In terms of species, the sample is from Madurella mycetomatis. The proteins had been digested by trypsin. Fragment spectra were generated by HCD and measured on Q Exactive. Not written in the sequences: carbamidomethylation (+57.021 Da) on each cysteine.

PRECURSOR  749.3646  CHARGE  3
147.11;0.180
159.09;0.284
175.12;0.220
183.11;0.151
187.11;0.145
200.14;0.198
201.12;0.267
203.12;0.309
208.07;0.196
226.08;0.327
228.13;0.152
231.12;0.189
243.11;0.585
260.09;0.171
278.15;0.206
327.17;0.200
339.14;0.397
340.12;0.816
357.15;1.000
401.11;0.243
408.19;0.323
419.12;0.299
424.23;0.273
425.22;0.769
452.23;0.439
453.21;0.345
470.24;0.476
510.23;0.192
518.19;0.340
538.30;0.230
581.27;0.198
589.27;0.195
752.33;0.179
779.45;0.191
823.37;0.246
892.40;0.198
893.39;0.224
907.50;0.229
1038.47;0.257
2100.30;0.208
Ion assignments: y1 at 147.11; y2 at 278.15; y3 at 425.22; y4 at 538.30; y7 at 779.45; y9 at 907.50; b3 at 260.09; b5 at 510.23; b6 at 581.27; b8 at 752.33; b9 at 823.37; b11 at 1038.47; y3-17 at 408.19; b10-18 at 892.40; b10-17 at 893.39; AGN internal at 243.11
Candidate sequences:
1) DGSIHAGNASQVSDGAAAVLFMK: very strong, 99%
Modified residues: none | Elemental formula: C95H152N28O33S | Calculated mass: 2245.0797 Da | Precursor mass error: -3.5 ppm | Measured neutral mass: 2245.072 Da